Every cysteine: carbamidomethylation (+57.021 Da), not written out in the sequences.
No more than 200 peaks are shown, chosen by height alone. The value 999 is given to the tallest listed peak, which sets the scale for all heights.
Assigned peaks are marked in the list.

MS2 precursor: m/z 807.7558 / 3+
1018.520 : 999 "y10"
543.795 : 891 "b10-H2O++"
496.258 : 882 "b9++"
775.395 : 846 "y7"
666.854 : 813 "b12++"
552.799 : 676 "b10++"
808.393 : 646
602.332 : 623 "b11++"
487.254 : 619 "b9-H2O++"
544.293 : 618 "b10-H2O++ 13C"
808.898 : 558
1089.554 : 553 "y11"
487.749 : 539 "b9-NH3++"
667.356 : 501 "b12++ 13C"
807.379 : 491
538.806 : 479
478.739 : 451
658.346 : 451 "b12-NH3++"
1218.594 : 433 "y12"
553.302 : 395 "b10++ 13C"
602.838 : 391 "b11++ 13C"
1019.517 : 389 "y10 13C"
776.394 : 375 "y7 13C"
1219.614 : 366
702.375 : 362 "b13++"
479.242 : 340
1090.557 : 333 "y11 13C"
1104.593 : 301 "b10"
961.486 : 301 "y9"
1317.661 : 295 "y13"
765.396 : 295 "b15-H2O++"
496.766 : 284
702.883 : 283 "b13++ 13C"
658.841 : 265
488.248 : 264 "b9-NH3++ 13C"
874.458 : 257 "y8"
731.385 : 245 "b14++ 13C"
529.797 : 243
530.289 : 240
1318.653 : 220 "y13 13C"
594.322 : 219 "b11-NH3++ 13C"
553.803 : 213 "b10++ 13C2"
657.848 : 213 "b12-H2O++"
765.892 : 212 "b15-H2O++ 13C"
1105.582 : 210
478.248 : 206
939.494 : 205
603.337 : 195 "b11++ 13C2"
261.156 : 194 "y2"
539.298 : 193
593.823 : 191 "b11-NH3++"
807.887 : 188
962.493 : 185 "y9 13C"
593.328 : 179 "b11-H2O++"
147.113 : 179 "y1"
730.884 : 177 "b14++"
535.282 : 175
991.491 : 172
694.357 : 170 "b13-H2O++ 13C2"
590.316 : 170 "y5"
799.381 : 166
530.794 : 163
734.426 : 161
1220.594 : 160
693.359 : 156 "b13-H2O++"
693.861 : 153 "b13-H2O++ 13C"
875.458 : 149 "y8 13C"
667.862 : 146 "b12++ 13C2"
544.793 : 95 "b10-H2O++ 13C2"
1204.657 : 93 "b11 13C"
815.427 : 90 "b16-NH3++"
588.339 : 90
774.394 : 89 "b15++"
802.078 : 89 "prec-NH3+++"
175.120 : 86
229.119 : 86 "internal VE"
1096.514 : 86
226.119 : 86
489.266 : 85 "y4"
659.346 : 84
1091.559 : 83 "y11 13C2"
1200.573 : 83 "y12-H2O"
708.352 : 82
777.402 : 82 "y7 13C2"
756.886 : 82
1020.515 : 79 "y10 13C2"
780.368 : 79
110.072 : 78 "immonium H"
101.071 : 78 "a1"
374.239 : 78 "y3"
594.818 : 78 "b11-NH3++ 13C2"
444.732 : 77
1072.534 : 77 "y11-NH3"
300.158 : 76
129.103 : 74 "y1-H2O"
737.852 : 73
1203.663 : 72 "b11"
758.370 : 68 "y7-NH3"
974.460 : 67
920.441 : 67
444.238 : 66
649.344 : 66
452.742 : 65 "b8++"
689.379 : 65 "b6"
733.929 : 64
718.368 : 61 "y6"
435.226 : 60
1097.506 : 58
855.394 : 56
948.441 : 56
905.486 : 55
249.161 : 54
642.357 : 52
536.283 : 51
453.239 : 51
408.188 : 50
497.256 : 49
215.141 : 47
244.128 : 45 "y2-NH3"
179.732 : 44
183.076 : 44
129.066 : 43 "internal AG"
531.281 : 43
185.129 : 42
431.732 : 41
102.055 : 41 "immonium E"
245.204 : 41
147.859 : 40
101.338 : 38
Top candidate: QGHRPLSQSIVEAGSVGQTDLNK
Conf.: very high, 99%
Modifications: none; Calculated monoisotopic mass: 2420.2408 Da; Explained intensity: 69%; Bonds covered: 16 of 22; Source protein: Paralemmin-3 (PALM3, A6NDB9); Species: Homo sapiens

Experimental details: This sample is of Homo sapiens origin. The sample: method: Q Exactive, LC-MS/MS. Protein cleavage by trypsin. Which fragmentation method? HCD.